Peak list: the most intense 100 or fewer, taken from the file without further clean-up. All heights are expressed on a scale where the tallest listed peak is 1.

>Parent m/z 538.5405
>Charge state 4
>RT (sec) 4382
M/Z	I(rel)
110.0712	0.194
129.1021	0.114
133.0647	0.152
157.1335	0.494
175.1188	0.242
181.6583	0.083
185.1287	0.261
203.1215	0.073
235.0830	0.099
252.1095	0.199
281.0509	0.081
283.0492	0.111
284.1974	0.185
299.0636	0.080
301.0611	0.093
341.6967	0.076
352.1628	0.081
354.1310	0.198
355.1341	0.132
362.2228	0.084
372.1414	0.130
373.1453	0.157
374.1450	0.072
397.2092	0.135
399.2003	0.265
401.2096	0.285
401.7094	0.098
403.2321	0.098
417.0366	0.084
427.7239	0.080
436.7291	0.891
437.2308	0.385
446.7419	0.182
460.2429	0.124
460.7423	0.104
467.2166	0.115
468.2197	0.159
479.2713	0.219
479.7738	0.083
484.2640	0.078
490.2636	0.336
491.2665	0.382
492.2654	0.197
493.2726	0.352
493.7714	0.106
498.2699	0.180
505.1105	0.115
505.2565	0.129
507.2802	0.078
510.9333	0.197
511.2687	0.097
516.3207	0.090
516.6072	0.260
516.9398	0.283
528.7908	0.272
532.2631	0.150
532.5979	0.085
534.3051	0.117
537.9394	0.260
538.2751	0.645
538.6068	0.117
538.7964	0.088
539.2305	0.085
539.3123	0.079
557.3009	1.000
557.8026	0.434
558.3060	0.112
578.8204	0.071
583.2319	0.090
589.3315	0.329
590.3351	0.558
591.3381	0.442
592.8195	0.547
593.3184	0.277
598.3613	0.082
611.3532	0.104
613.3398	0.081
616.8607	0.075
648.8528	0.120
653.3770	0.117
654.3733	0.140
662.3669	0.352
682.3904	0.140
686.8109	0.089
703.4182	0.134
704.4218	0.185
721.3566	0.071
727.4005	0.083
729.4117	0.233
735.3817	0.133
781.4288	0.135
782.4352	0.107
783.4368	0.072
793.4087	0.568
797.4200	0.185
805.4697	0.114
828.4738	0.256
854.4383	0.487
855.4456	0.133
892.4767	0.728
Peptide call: RVHAHAEAIAGALGDALVHDK, probability 0.99
PTMs: none
Formula: C93H151N31O28
Monoisotopic mass: 2150.1345 Da
Mass error: -0.7 ppm
Intensity explained: 35%
Source protein: Probable glycine dehydrogenase (decarboxylating) (gcvP, P9WN53)
Position in protein: 363-383
Observed mass: 2150.133 Da
Annotation: b11++ = 557.3009, b8++ = 436.7291, b12++ = 592.8195, y8+ = 854.4383, b11++ iso1 = 557.8026, b8++ iso1 = 437.2308, b9++ = 493.2726, b7++ = 401.2096, b12++ iso1 = 593.3184, b10++ = 528.7908, y3+ = 399.2003, H immonium = 110.0712, y7+ = 797.4200, y4+ = 498.2699, y6+ = 682.3904, y8+ iso1 = 855.4456, b15++ = 735.3817, y1-H2O+ = 129.1021, b11++ iso2 = 558.3060, b9++ iso1 = 493.7714, y5+ = 611.3532, b7++ iso1 = 401.7094, internal VHD = 352.1628, y8++ = 427.7239, y9++ = 484.2640, y6++ = 341.6967
Probably co-isolated: AIVMQM(ox)LVR [z=2] - y1+ = 175.1188, b2+ = 185.1287, b3+ = 284.1974, y4+ = 534.3051, y5+ = 662.3669, y6+ = 793.4087, y7+ = 892.4767

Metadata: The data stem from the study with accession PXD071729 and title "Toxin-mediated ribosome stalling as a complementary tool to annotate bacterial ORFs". Sample source (organism): Mycobacterium tuberculosis H37Rv. The study uses induction of the ribosome-stalling toxin VapC4 in Mycobacterium tuberculosis to find newly synthesized proteins and help annotate open reading frames. A vapC4 expression plasmid was induced (or not) with anhydrotetracycline in a parental strain and a vapBC4 deletion strain, and nascent proteins were labelled and enriched. Cultures induced with anhydrotetracycline 36 h, labelled with azidohomoalanine 12 h; newly synthesized proteins captured on alkyne click-chemistry resin, on-column trypsin digestion; label-free LC-MS/MS on Orbitrap Eclipse. Digestion was done with trypsin. Instrument | Orbitrap Eclipse.